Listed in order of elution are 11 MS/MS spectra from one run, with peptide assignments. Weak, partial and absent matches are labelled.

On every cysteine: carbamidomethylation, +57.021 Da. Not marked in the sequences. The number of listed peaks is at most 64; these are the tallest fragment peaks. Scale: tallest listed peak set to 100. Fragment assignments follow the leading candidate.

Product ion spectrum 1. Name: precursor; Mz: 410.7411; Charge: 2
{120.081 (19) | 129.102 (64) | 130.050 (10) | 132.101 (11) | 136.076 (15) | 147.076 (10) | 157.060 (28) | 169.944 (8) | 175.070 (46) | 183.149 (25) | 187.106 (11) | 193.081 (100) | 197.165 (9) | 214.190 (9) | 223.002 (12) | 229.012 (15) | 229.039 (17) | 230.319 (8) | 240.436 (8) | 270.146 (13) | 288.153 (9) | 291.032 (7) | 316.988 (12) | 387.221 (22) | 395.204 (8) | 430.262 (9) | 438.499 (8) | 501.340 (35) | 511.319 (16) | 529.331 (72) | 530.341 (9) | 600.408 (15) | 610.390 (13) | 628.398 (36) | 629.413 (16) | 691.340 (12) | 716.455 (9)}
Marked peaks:
| m/z | ion |
|---|---|
| 193.081 | y2+ +SS |
| 430.262 | b4+ |
| 529.331 | b5+ +V |
| 628.398 | b6+ +V |
| 175.070 | y2-H2O+ |
| 511.319 | b5-H2O+ |
| 610.390 | b6-H2O+ |
| 214.190 | a2+ |
| 501.340 | a5+ |
| 600.408 | a6+ |
| 187.106 | internal-VS |
| 270.146 | internal-STV-H2O |
| 288.153 | internal-STV |
| 387.221 | internal-STVV |
Proposed sequence: KISTVVSS
Confidence in the match: 0.70
Alternative assignments: none of these, probability 0.30
Neutral mass: 819.468 Da

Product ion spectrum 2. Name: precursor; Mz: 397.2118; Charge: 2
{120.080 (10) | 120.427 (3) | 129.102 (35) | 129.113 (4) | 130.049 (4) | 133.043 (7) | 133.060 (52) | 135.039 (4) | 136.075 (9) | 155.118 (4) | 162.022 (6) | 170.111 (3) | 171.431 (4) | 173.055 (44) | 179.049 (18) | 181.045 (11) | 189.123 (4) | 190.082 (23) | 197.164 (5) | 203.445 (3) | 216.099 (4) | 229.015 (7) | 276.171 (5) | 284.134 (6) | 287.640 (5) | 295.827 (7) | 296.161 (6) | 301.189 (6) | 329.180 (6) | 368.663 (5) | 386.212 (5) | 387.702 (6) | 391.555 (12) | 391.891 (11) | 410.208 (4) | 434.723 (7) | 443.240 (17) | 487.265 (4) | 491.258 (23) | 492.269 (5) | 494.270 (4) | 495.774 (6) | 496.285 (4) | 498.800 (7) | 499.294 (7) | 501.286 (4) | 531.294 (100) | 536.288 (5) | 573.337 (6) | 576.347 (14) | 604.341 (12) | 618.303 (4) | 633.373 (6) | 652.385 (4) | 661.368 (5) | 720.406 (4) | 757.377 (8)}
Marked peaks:
| m/z | ion |
|---|---|
| 133.060 | y1+ +N |
| 190.082 | y2+ +G |
| 276.171 | b2+ +KF |
| 491.258 | b5+ +TGG |
| 604.341 | b6+ +I |
| 661.368 | b7+ +G |
| 173.055 | y2-NH3+ |
| 576.347 | a6+ |
| 633.373 | a7+ |
| 216.099 | internal-TGG |
| 329.180 | internal-TGGI |
| 120.080 | imm F |
Proposed sequence: KFTGGIGN
Confidence in the match: 0.75
Alternative assignments: none of these, probability 0.25
Neutral mass: 792.409 Da

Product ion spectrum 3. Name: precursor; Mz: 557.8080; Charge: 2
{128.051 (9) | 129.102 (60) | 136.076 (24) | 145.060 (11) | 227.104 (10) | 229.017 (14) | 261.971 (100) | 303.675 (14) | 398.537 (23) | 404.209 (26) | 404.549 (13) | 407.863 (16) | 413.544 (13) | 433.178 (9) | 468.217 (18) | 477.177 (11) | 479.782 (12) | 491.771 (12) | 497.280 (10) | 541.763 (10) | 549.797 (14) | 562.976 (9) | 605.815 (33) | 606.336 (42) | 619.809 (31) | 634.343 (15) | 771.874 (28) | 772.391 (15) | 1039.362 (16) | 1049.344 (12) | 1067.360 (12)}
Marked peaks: -
Proposed sequence: unknown
Neutral mass: 1113.601 Da

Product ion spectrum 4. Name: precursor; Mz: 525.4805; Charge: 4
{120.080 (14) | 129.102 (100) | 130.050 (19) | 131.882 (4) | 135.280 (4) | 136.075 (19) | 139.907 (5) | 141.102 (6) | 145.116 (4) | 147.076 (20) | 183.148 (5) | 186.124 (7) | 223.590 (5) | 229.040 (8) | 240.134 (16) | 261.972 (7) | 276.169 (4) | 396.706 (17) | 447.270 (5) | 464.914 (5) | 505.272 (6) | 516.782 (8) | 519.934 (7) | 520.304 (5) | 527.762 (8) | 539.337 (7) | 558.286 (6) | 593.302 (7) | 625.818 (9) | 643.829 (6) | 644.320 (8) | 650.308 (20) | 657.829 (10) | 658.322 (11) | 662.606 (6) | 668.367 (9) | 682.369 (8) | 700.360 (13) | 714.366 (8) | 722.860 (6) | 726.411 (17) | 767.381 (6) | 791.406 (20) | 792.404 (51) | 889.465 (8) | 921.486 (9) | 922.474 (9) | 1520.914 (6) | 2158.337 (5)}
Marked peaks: -
Proposed sequence: no peptide assigned
Neutral mass: 2097.893 Da

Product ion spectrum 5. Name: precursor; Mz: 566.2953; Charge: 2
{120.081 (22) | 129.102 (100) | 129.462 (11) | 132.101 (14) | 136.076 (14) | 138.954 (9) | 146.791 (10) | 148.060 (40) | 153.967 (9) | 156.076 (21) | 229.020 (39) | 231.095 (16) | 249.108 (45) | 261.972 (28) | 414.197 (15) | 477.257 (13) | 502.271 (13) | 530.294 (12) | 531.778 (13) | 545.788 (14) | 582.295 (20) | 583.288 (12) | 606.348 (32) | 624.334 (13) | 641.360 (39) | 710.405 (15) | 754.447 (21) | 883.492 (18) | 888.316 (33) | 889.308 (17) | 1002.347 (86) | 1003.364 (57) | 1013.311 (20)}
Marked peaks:
| m/z | ion |
|---|---|
| 148.060 | y1+ +E |
| 249.108 | y2+ +T |
| 641.360 | b6+ |
| 754.447 | b7+ +I |
| 883.492 | b8+ +E |
| 231.095 | y2-H2O+ |
| 624.334 | b6-NH3+ |
| 414.197 | internal-LDNA |
Proposed sequence: KVLDNAIETE
Confidence in the match: 0.90
Modifications: none | Molecular formula: C48H82N12O19 | Neutral mass: 1130.576 Da | Order not fixed by the main ion series: K1-A6

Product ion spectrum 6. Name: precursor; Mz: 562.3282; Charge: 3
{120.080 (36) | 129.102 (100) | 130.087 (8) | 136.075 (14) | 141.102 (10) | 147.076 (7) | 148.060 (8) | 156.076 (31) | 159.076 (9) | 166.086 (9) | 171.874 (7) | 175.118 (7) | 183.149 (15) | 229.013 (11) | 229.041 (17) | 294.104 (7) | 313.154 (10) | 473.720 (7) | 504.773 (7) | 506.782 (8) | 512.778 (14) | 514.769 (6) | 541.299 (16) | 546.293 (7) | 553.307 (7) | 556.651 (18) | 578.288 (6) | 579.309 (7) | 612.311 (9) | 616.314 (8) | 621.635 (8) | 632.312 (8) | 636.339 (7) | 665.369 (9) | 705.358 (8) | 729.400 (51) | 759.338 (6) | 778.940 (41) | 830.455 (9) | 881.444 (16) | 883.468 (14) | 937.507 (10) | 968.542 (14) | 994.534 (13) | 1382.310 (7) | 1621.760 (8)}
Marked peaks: -
Proposed sequence: not identified
Neutral mass: 1683.963 Da

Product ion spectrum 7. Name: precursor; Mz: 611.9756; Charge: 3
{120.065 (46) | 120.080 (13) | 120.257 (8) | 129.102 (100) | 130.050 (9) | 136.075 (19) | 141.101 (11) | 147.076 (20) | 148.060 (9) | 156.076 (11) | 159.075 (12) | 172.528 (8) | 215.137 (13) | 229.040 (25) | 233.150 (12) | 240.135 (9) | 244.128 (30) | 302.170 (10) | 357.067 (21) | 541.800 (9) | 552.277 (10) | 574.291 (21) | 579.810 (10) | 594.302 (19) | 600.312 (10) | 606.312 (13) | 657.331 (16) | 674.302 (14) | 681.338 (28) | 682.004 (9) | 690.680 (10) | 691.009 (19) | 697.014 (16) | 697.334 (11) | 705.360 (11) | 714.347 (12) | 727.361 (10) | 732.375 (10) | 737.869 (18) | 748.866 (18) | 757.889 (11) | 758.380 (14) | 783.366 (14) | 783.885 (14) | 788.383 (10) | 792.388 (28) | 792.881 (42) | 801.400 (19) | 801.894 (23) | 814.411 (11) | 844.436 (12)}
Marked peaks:
| m/z | ion |
|---|---|
| 120.065 | y1+ +T |
| 233.150 | y2+ +L |
| 657.331 | b11++ |
| 714.347 | b12++ +N |
| 757.889 | b13++ +S |
| 801.400 | b14++ +S |
| 215.137 | y2-H2O+ |
| 302.170 | y3-H2O+ |
| 594.302 | y11-H2O++ |
| 240.135 | b2-H2O+ |
| 705.360 | b12-H2O++ |
| 748.866 | b13-H2O++ |
| 792.388 | b14-H2O++ |
| 792.881 | b14-NH3++ |
| 606.312 | precursor-NH3+++ |
| 801.894 | b14++ isotope |
Proposed sequence: KEEELNAIRTENSSLT
Confidence in the match: 0.90
Modifications: none | Molecular formula: C75H128N22O31 | Neutral mass: 1832.905 Da | Order not fixed by the main ion series: K1-E11

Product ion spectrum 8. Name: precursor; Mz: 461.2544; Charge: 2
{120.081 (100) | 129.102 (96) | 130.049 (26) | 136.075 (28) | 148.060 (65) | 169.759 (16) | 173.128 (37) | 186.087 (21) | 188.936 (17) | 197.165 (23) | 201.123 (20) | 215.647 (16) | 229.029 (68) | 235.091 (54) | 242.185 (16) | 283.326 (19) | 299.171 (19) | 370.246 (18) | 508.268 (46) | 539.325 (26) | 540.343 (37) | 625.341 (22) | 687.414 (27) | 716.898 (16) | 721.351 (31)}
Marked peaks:
| m/z | ion |
|---|---|
| 148.060 | y1+ +E |
| 235.091 | y2+ +S |
| 242.185 | b2+ +KL |
| 540.343 | b5+ +LGQ |
| 687.414 | b6+ +F |
| 130.049 | y1-H2O+ |
| 299.171 | internal-LGQ |
| 120.081 | imm F |
Proposed sequence: KLLGQFSE
Confidence in the match: 0.85
Alternative assignments: none of these, probability 0.15
Modifications: none | Molecular formula: C42H68N10O13 | Neutral mass: 920.494 Da | Order not fixed by the main ion series: K1-L2, L3-Q5

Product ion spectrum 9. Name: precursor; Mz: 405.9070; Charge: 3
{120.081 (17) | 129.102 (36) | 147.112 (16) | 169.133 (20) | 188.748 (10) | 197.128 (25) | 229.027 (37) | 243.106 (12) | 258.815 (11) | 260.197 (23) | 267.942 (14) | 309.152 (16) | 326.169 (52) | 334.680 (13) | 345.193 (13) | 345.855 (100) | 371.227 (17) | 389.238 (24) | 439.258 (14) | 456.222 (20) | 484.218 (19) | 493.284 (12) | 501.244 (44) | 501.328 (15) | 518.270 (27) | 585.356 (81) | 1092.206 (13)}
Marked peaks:
| m/z | ion |
|---|---|
| 147.112 | y1+ +K |
| 260.197 | y2+ +L |
| 389.238 | y3+ +E |
| 585.356 | y5+ +PV |
| 518.270 | b4+ |
| 129.102 | y1-H2O+ |
| 371.227 | y3-H2O+ |
| 501.244 | b4-NH3+ |
| 326.169 | internal-PVE |
| 120.081 | imm F |
Proposed sequence: KFNQLPVELK
Confidence in the match: 0.99
Modifications: none | Molecular formula: C57H94N14O15 | Neutral mass: 1214.699 Da | Order not fixed by the main ion series: K1-Q4, P6-V7

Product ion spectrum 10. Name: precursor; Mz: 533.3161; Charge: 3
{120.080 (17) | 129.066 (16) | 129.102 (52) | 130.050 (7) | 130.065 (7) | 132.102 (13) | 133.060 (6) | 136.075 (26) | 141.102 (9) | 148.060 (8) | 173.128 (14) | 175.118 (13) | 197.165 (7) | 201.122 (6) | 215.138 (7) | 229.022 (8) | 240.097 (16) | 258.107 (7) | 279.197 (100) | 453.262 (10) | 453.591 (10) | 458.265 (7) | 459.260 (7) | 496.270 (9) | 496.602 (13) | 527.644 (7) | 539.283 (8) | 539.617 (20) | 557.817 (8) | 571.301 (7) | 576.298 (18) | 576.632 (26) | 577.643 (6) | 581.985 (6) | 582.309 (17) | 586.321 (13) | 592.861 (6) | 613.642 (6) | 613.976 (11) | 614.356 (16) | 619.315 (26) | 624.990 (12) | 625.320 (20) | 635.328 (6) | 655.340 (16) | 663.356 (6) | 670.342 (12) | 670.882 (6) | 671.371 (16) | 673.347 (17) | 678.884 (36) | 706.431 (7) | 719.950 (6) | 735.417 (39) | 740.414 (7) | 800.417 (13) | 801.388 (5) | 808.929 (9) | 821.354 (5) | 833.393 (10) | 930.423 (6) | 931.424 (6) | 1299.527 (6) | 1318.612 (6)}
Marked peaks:
| m/z | ion |
|---|---|
| 557.817 | y10++ |
| 614.356 | y11++ +L |
| 671.371 | y12++ +N |
| 735.417 | y13++ +K |
| 129.102 | b2++ +KK |
| 740.414 | y7-NH3+ |
| 527.644 | precursor-NH3+++ |
Proposed sequence: KKNLNRSGKRGRPS
Confidence in the match: 0.90
Modifications: none | Molecular formula: C65H120N28O19 | Neutral mass: 1596.926 Da | Order not fixed by the main ion series: N5-S14

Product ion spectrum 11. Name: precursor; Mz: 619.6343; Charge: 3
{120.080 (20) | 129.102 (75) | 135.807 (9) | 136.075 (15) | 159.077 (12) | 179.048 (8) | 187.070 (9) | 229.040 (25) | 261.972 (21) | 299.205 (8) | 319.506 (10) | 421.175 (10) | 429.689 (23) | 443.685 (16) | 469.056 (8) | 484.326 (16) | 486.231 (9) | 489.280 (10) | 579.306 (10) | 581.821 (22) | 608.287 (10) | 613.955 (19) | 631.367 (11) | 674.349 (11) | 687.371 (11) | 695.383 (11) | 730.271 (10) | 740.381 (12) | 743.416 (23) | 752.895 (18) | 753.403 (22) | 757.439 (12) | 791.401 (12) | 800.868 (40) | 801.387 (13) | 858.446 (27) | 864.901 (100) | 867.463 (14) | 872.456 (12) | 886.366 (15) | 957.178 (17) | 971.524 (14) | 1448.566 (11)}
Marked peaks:
| m/z | ion |
|---|---|
| 179.048 | y1+ +C |
| 867.463 | y6+ |
| 800.868 | y12++ |
| 864.901 | y13++ +K |
| 129.102 | b2++ +KK |
| 613.955 | precursor-NH3+++ |
| 136.075 | imm Y |
Proposed sequence: KKCGCENLQLRKYC
Confidence in the match: 0.85
Alternative assignments: none of these, probability 0.15
Modifications: only the fixed ones | Molecular formula: C76H129N25O23S3 | Neutral mass: 1855.881 Da | Order not fixed by the main ion series: C3-L8, Q9-Y13

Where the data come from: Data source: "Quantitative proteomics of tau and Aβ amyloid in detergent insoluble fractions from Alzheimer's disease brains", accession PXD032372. The sample was taken from Homo sapiens. 1% sarkosyl extraction of frontal cortex, 100,000g pellet, trypsin or Lys-N digestion, stable isotope labelled standards, label-free LC-MS/MS on Orbitrap. Sample details: material: frontal cortex; clinical group: Alzheimer's disease. Proteolytic enzyme: Lys-N. Precursors were fragmented using HCD; instrument: Orbitrap Eclipse.